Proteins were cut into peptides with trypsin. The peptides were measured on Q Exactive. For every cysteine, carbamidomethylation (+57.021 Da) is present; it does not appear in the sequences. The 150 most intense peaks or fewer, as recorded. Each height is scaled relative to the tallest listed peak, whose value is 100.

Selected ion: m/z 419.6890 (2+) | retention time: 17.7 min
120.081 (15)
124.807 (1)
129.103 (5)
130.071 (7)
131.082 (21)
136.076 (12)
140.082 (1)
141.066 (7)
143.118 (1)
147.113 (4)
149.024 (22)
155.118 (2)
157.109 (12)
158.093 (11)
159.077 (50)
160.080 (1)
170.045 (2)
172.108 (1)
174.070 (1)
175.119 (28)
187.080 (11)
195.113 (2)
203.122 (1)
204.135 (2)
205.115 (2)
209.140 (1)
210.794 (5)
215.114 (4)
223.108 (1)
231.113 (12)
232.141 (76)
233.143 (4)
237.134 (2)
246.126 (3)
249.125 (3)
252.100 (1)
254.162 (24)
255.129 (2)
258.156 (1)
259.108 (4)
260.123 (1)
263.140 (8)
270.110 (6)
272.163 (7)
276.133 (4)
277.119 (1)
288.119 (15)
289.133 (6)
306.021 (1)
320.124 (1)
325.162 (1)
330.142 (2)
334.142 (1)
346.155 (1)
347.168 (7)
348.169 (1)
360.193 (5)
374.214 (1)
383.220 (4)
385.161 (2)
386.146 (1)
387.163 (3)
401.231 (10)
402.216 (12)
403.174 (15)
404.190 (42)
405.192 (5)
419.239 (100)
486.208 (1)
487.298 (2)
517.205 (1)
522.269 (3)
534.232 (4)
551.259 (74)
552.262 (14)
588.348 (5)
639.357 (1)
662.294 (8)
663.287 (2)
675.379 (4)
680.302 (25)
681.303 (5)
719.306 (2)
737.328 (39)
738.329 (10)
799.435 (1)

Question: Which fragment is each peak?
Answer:
ion	m/z
y1 +R	175.119
y2 +G	232.141
y3 +D	347.168
y4 +G	404.190
y5 +F	551.259
y5(2+)	276.133
y6 +E	680.302
y7 +G	737.328
b2 +TG	159.077
b3 +E	288.119
y1-H2O	157.109
y1-NH3	158.093
y2-NH3	215.114
y3-NH3	330.142
y4-NH3	387.163
y5-NH3	534.232
y6-H2O	662.294
y7-H2O	719.306
b2-H2O	141.066
b3-H2O	270.110
a2	131.082
a3	260.123
internal EF-CO	249.125
internal EF-H2O	259.108
internal EF	277.119
internal FGD	320.124
internal GEF	334.142
immonium F	120.081
b2 iso1	160.080
y2 iso1	233.143
y3 iso1	348.169
y4 iso1	405.192
y5 iso1	552.262
y6 iso1	681.303
y7 iso1	738.329

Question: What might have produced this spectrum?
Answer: TGEFGDGR
Match confidence: 0.99
Apparently also in the isolation window: YSTLQAR (2+), giving y3 374.214, y4 487.298, y5 588.348, y6 675.379